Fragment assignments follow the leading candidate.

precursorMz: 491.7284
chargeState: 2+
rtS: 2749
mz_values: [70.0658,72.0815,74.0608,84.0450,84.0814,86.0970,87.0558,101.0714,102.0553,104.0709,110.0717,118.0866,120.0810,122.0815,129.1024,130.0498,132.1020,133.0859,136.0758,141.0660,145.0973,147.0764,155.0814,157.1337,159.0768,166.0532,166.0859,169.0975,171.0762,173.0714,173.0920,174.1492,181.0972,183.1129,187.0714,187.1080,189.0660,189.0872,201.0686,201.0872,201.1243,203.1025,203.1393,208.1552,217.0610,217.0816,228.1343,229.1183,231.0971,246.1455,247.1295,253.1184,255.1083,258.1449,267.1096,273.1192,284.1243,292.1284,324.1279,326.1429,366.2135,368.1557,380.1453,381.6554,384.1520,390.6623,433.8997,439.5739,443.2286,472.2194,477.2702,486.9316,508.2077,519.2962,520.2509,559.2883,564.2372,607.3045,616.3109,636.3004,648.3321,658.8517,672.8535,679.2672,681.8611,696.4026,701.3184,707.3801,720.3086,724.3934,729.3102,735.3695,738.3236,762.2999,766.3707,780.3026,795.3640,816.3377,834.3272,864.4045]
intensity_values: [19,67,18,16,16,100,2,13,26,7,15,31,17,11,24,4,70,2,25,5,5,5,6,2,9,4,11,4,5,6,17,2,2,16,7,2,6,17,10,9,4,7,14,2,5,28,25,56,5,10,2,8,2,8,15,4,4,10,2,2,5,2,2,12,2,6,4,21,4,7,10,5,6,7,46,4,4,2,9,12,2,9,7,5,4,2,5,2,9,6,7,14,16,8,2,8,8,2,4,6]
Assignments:
- y1, 132.1020
- y2, 203.1393
- y7, 766.3707
- b2, 217.0816
- b3, 380.1453
- b4, 508.2077
- b6, 679.2672
- b7-H2O, 762.2999
- b8-NH3, 834.3272
- a1, 74.0608
- a2, 189.0872
- internal GNT-H2O, 255.1083
- internal GNT, 273.1192
- Q-NH3 immonium, 84.0450
- L/I immonium, 86.0970
- N immonium, 87.0558
- Q immonium, 101.0714
- Y immonium, 136.0758
First choice: TDYQGNTAL - confident, 99%
Elemental formula: C41H63N11O17; Protein: Ankyrin repeat domain-containing protein 46 (ANKRD46, Q86W74); Taxon: Homo sapiens; Order taken from the database: T1-D2, G5-N6

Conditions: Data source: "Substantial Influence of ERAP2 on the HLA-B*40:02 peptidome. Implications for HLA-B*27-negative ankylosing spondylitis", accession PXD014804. The biological source of the sample is Homo sapiens. Recorded for this sample: strain: HMy2.C1R transfected with HLA-B*40:02; material: B lymphoblastoid cells; extract: HLA class I-bound peptides (W6/32 immunoaffinity, acid elution). Undigested sample; no protease applied. Peptides were fragmented with HCD and the spectra were recorded on Q Exactive.